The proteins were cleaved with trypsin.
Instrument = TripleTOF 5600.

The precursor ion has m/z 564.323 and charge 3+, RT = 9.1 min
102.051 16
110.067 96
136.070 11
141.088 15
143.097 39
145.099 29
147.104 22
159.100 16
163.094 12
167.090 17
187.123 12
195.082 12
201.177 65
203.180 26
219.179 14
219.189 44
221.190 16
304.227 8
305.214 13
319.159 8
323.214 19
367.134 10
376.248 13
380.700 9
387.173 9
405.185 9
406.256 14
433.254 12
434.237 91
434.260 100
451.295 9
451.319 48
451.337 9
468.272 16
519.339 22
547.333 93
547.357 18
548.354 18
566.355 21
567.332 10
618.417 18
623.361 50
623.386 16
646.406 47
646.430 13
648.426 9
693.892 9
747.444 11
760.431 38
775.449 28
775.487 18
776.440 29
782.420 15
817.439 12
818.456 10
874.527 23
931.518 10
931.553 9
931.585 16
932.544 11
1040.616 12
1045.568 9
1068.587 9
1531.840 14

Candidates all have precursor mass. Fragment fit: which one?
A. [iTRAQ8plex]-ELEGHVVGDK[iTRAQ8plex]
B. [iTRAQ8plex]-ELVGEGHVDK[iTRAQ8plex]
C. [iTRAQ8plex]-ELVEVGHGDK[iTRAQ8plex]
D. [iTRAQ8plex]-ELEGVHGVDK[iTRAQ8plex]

C, that is, [iTRAQ8plex]-ELVEVGHGDK[iTRAQ8plex]. How many b and y ions match? 6 for A, 6 for B, 13 for C and 4 for D.

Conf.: 99%
Assignments: 305.214 is cleaved tag | 367.134 is internal GHGD | 406.256 is a1 | 434.260 is b1 | 451.319 is y1 | 519.339 is a2 | 547.333 is b2 | 566.355 is y2 | 618.417 is a3 | 623.361 is y3 | 646.406 is b3 | 760.431 is y4 | 775.449 is b4 | 817.439 is y5 | 874.527 is b5 | 931.553 is b6 | 1045.568 is y7 | 1068.587 is b7